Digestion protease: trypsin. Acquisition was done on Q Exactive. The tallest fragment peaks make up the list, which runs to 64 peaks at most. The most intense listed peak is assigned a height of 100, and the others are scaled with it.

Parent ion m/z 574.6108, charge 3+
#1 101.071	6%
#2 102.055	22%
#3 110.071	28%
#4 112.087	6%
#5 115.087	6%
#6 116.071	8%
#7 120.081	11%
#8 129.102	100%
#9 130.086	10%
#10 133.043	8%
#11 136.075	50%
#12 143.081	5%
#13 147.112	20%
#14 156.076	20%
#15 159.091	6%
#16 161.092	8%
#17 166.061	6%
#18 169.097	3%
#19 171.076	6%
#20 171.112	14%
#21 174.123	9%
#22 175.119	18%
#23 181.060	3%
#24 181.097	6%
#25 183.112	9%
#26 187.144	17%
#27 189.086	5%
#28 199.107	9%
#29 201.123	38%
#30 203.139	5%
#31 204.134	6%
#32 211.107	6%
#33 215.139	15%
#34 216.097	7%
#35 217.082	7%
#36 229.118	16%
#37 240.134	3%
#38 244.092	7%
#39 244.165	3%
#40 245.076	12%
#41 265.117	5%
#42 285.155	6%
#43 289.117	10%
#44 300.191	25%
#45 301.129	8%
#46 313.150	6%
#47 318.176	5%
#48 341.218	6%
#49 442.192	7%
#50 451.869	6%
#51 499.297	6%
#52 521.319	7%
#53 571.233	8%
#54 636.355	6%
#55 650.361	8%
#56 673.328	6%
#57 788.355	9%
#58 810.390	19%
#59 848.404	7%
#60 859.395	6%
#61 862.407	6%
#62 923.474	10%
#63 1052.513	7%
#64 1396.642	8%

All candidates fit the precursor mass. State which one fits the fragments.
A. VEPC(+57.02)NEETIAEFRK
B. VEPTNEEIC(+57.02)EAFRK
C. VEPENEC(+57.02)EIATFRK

B = VEPTNEEIC(+57.02)EAFRK. Per candidate, the matched b and y ions number 5 for A, 9 for B and 4 for C.

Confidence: 99%
Fragment assignments: E immonium 102.055, R-NH3 immonium 112.087, F immonium 120.081, y1-H2O 129.102, y1-NH3 130.086, C(cam) immonium 133.043, y1 147.112, a2 201.123, b2-H2O 211.107, b2 229.118, PTN internal 313.150, EPTN internal 442.192, y4 521.319, PTNEE internal 571.233, y5 650.361, b13(2+) 788.355, y6 810.390, y7 923.474, y8 1052.513, y11 1396.642